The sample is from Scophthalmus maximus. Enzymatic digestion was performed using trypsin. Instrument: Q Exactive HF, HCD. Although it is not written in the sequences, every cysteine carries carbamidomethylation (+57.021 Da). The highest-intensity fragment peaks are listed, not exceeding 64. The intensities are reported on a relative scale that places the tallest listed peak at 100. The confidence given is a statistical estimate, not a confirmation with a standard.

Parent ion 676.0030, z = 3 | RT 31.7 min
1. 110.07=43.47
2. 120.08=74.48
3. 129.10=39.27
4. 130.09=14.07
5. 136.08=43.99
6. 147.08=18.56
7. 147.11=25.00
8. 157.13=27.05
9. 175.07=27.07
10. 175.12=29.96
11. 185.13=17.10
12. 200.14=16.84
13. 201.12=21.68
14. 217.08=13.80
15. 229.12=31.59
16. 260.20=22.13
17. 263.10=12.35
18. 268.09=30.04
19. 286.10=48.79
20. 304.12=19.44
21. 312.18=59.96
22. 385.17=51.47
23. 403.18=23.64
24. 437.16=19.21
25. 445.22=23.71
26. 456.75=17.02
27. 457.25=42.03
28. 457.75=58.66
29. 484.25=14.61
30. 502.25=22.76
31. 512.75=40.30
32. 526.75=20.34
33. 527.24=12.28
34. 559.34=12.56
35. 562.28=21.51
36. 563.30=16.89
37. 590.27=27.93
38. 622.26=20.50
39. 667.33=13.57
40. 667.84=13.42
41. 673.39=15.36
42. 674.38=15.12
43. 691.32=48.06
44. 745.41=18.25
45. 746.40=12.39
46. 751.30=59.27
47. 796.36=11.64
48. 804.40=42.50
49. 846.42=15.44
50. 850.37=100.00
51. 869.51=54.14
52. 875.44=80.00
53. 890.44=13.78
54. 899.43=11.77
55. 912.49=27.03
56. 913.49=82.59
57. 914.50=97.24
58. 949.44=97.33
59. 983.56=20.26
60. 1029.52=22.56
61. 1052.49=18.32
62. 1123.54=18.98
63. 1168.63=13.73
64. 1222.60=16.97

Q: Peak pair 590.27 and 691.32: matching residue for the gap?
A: The gap comes to 101.05. The residue that fits is threonine (T), residue mass 101.05.

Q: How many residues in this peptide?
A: Number of residues: 16.

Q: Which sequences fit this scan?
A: VEIRPM(ox)M(ox)YVALTYDHR
Probability correct: 0.99

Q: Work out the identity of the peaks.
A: 110.07: immonium H; 136.08: immonium Y; 175.12: y1; 201.12: a2; 229.12: b2; 312.18: y2; 445.22: b7^2; 526.75: b8^2; 590.27: y4; 691.32: y5; 804.40: y6; 875.44: y7; 890.44: y14-H2O^2; 1052.49: b8; 1222.60: b10
Further peaks fit a co-eluting peptide: DTSVVVEMDNSR (2+), giving 217.08: b2; 403.18: b4; 502.25: b5; 622.26: y5; 751.30: y6; 850.37: y7; 949.44: y8